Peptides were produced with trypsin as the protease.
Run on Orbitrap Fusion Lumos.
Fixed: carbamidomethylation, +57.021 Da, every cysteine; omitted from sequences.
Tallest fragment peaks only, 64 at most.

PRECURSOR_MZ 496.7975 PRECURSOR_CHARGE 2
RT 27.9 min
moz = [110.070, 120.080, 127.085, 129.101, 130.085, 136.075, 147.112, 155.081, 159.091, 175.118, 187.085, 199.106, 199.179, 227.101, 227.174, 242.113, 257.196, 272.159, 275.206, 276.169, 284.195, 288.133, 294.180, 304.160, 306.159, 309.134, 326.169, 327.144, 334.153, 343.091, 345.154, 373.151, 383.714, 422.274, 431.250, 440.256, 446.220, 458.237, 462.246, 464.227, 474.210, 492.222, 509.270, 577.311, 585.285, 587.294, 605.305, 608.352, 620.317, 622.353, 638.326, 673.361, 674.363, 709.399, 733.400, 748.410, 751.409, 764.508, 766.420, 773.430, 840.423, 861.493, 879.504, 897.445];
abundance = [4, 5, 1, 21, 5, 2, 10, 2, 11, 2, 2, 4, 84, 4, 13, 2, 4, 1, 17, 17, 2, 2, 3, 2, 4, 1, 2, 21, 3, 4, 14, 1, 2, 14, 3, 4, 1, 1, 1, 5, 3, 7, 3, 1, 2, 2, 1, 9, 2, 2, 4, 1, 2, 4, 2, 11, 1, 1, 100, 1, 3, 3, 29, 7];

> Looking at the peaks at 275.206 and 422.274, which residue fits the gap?
For a gap of 147.068, the match is phenylalanine (F), with residue mass 147.068.

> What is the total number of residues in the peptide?
It contains 8 residues.

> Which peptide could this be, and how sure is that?
IIGTWFKK [very strong]

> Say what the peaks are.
{"imm(F)": 120.080, "y1-H2O": 129.101, "y1-NH3": 130.085, "y1": 147.112, "imm(W)": 159.091, "a2": 199.179, "b2": 227.174, "y2-H2O": 257.196, "IGT internal": 272.159, "y2": 275.206, "FK internal": 276.169, "b3": 284.195, "TW internal": 288.133, "WF-CO internal": 306.159, "GTW-H2O internal": 327.144, "WF internal": 334.153, "GTW internal": 345.154, "y6²⁺": 383.714, "y3": 422.274, "y7-H2O²⁺": 431.250, "y7²⁺": 440.256, "IGTW internal": 458.237, "WFK internal": 462.246, "GTWF internal": 492.222, "y4": 608.352, "y5": 709.399, "y6-H2O": 748.410, "y6": 766.420, "y7-H2O": 861.493, "y7": 879.504}